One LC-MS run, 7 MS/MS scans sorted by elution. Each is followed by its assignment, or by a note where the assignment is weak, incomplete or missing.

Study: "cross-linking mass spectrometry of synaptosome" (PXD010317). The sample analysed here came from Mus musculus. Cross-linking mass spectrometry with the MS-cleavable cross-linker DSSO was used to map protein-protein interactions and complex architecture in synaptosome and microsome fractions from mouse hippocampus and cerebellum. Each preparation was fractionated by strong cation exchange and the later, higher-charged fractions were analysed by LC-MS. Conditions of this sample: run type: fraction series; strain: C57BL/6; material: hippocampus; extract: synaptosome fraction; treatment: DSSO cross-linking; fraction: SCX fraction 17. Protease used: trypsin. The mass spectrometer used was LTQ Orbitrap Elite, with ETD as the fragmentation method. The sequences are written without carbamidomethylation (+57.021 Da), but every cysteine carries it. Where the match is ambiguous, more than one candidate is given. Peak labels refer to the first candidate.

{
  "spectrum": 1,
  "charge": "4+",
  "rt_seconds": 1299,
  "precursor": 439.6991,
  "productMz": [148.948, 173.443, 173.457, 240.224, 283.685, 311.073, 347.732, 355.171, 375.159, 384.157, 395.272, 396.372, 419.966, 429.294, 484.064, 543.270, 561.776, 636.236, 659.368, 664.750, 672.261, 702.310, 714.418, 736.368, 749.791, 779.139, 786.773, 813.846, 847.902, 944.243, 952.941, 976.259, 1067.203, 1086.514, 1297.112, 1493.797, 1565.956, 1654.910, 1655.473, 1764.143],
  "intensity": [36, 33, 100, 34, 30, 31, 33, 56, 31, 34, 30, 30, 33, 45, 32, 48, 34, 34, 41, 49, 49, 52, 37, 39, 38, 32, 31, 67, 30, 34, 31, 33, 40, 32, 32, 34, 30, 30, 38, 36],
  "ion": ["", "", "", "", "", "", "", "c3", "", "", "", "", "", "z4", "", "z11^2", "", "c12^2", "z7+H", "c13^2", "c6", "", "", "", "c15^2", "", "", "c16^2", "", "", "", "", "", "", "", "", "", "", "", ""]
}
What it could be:
1. EAHSDDNPSEGDGAVKK [90%]
Modifications: none
Precursor error: -2.0 ppm
Matched intensity: 28%
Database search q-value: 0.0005
Source protein: Rho guanine nucleotide exchange factor 12 (Arhgef12, Q8R4H2)
Residues: 1386-1402
Residues whose order the peaks leave open: E1-H3, S4-D6, N7-D12, A14-V15

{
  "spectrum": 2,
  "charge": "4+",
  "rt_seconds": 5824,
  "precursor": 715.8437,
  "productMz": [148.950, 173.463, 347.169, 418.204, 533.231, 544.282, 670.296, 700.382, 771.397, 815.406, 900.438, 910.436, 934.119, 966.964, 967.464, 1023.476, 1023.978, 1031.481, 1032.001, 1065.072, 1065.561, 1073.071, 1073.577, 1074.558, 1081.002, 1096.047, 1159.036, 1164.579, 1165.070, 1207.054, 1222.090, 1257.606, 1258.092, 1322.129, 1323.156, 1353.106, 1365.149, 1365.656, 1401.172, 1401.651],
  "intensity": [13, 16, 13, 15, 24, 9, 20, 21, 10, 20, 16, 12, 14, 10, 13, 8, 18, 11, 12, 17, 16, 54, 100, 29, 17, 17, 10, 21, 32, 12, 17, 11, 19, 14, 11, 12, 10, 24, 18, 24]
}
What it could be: unknown

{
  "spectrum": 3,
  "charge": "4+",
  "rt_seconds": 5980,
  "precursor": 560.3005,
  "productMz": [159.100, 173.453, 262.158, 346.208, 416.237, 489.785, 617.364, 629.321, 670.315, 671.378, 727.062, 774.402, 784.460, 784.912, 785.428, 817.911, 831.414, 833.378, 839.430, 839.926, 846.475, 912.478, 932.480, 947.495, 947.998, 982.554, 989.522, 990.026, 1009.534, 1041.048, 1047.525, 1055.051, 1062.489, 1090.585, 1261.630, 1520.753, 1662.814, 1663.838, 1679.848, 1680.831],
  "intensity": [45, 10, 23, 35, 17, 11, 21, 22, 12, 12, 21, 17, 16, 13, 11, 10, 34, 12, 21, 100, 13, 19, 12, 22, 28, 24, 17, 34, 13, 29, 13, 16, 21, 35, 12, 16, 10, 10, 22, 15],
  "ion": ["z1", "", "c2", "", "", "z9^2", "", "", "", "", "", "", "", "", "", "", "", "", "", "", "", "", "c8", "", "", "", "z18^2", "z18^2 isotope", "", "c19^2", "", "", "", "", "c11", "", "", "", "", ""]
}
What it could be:
1. MIMATNRPDTLDPALLRPGR [90%]
Modifications: none
Precursor error: -2.0 ppm
Matched intensity: 22%
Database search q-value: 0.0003
Source protein: 26S proteasome regulatory subunit 10B (Psmc6, P62334)
Residues: 275-294
Residues whose order the peaks leave open: M1-I2, M3-P8, D9-L11, D12-G19

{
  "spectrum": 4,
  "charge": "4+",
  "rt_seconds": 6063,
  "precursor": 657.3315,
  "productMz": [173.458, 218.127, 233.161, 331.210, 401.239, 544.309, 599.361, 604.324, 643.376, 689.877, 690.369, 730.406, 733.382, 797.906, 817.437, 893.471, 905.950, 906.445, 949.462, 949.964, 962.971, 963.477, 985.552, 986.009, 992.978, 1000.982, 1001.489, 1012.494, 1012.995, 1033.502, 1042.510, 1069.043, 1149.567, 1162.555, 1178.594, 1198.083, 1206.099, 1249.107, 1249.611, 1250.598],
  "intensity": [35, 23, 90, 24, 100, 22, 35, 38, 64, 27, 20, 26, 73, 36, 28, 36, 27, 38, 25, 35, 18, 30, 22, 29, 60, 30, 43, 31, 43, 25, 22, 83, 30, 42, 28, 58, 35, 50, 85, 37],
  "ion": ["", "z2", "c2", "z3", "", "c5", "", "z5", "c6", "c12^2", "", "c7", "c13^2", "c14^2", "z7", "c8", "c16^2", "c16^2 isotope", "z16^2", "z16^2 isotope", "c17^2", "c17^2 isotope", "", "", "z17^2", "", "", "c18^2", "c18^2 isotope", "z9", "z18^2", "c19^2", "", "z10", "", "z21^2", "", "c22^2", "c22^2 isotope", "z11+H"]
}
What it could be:
1. KSDPVVSYRETVSEESNVLCLSK [99%]
Modifications: only the fixed ones
Precursor error: +0.5 ppm
Matched intensity: 75%
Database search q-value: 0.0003
Source protein: Elongation factor 2 (Eef2, P58252)
Residues: 572-594
Residues whose order the peaks leave open: K1-S2, D3-V5, R9-V12, E15-S16

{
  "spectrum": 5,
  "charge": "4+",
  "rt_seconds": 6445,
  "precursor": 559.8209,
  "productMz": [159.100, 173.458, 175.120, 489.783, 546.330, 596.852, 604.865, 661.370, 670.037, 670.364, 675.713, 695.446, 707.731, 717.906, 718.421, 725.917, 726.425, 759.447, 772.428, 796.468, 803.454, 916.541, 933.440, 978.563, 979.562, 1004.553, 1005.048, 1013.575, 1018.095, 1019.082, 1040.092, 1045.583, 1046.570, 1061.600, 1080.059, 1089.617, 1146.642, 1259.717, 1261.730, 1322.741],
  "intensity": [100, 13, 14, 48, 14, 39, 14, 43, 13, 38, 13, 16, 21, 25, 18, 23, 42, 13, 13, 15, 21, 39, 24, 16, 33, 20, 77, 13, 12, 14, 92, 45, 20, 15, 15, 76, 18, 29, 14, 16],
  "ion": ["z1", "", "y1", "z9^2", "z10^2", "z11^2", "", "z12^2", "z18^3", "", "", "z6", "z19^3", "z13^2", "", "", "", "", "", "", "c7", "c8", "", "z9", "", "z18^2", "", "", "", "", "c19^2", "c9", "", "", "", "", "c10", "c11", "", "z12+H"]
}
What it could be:
1. VIMATNRIETLDPALIRPGR [90%]
Modifications: none
Precursor error: +1.0 ppm
Matched intensity: 55%
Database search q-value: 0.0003
Source protein: 26S proteasome regulatory subunit 4 (Psmc1, P62192)
Residues: 327-346
Residues whose order the peaks leave open: M3-R7, D12-A14, L15-G19

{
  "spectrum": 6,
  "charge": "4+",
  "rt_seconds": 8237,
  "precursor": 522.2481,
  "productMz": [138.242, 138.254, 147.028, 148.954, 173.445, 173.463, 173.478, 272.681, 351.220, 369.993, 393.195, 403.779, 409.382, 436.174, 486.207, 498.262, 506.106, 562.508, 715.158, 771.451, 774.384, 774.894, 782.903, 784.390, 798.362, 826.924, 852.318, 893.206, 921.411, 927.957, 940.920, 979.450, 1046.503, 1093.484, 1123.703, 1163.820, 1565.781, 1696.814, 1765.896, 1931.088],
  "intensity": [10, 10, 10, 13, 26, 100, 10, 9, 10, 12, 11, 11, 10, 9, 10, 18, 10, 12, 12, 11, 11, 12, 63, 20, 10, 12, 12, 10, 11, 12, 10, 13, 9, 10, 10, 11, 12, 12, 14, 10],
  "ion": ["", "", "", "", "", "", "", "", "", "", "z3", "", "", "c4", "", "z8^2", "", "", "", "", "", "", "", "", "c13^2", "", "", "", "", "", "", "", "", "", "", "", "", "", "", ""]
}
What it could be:
1. DTDSEEEIREAFRVFDK [90%]
Modifications: none
Precursor error: -0.9 ppm
Matched intensity: 8%
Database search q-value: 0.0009
Residues whose order the peaks leave open: D1-S4, E5-R9, E10-R13, F15-K17

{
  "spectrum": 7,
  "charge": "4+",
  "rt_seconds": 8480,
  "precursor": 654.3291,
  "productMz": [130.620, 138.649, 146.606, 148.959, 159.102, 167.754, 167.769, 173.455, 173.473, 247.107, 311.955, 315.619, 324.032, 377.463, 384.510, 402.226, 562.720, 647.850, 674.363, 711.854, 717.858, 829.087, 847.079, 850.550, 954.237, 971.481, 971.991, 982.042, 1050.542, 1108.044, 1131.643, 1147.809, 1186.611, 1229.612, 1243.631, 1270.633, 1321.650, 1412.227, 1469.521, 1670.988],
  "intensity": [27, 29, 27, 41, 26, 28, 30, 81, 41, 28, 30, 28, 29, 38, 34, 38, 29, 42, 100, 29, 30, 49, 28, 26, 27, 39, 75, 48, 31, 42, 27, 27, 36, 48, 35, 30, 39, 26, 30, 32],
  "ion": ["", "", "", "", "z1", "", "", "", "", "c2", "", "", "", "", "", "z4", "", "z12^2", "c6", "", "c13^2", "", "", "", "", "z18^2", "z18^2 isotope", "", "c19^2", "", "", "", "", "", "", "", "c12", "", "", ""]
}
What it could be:
1. NDLASRNPTFMGLALHCIANVGSR [90%]
Modifications: only the fixed ones
Precursor error: -1.2 ppm
Matched intensity: 30%
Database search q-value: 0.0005
Source protein: AP-2 complex subunit alpha-2 (Ap2a2, P17427)
Residues: 118-141
Residues whose order the peaks leave open: N1-D2, L3-R6, N7-G12, A14-A19, V21-S23